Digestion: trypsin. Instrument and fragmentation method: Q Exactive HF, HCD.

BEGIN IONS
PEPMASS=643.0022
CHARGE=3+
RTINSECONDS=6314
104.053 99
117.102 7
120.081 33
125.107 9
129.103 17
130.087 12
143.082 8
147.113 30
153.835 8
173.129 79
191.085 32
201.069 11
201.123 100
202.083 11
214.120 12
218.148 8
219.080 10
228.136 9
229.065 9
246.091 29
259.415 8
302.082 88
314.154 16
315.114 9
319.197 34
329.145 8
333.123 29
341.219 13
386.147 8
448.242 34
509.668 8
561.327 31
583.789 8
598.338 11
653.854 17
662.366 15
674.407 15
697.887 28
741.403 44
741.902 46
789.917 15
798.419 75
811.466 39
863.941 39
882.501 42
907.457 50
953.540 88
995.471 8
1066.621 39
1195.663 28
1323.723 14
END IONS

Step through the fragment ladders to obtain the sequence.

The precursor appears at m/z 643.0022 with charge 3+; its neutral mass is 1925.985 Da.

y series, read from the C-terminus, beginning at water plus a proton (19.018):
y1 147.113: +128.095 = K
y2 218.148: +71.035 = A
y3 319.197: +101.049 = T
y4 448.242: +129.045 = E
y5 561.327: +113.085 = L/I
y6 674.407: +113.080 = L/I
y7 811.466: +137.059 = H
y8 882.501: +71.035 = A
y9 953.540: +71.039 = A
y10 1066.621: +113.081 = L/I
y11 1195.663: +129.042 = E
y12 1323.723: +128.060 = Q
Remainder from the last y ion to MH+: 603.27 = a gap, left open

These singly charged ions give only part of the sequence: [603.27]QELAAHLLETAK. Leu and Ile weigh the same, so both are written L.

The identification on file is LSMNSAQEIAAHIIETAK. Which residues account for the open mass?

Gap 603.27 -> LSMNSA (603.269)
Peptide mass: 1925.988 Da (calculated).

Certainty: 99%
Peak annotations:
  104.053 immonium M
  129.103 y1-18
  130.087 y1-17
  143.082 internal AA
  147.113 y1
  173.129 a2
  191.085 internal SM-28
  201.069 internal SM-18
  201.123 b2
  202.083 internal NS
  218.148 y2
  219.080 internal SM
  246.091 internal MN
  314.154 b3-18
  315.114 internal SMN-18
  319.197 y3
  329.145 internal AQE
  333.123 internal SMN
  448.242 y4
  561.327 y5
  598.338 y11^2
  653.854 y12-17^2
  662.366 y12^2
  674.407 y6
  697.887 y13^2
  741.403 y14^2
  741.902 y14^2 iso1
  789.917 y15-17^2
  798.419 y15^2
  811.466 y7
  863.941 y16^2
  882.501 y8
  907.457 y17^2
  953.540 y9
  1066.621 y10
  1195.663 y11
  1323.723 y12